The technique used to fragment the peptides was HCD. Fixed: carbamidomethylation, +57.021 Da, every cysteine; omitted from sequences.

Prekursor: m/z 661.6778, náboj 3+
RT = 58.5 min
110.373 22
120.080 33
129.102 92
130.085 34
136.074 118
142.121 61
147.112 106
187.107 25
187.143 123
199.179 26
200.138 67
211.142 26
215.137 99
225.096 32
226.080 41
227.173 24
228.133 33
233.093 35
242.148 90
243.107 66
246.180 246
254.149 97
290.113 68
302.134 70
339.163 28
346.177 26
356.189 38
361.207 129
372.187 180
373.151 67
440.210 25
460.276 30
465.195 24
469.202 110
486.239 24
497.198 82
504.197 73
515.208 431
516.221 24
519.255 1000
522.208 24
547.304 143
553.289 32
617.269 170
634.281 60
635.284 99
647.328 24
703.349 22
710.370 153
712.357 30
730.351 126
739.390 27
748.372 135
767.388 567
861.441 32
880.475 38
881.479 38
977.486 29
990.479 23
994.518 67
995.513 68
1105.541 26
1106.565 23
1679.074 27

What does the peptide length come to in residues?
18 residues in total.

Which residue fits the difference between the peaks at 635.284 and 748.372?
Taking the difference yields 113.088, in agreement with leucine or isoleucine (L/I), residue mass 113.084.

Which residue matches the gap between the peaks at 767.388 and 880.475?
The spacing comes out at 113.087. That corresponds to leucine or isoleucine (L/I), residue mass 113.084.

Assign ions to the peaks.
y1 +K at 147.112, y2 +V at 246.180, y3 +D at 361.207, y4 +V at 460.276, y5 +S at 547.304, y6 +Y at 710.370, y7 +G at 767.388, y8 +L at 880.475, y9 +N at 994.518, b2 +IT at 215.137, b6 at 635.284, b7 +L at 748.372, b8 +L at 861.441, y1-H2O at 129.102, y1-NH3 at 130.085, y9-NH3 at 977.486, y10-NH3 at 1105.541, b3-H2O at 254.149, b5-H2O at 486.239, b6-H2O at 617.269, b7-H2O at 730.351, a2 at 187.143, internal SV at 187.107, internal LL-CO at 199.179, internal NL-CO at 200.138, internal LL at 227.173, internal NL at 228.133, internal MT at 233.093, internal LQ at 242.148, internal QN at 243.107, internal TGM at 290.113, internal SVD at 302.134, internal TML at 346.177, internal LQN at 356.189, internal YSVD at 465.195, Y immonium at 136.074, y8 M+1 at 881.479, y9 M+1 at 995.513

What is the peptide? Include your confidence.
{"ITGMTMLLQNLGYSVDVK": "very strong"}

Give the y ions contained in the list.
y1, y2, y3, y4, y5, y6, y7, y8 and y9.

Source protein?
Caspase-1 (CASP1, P29466), residues 186 to 203.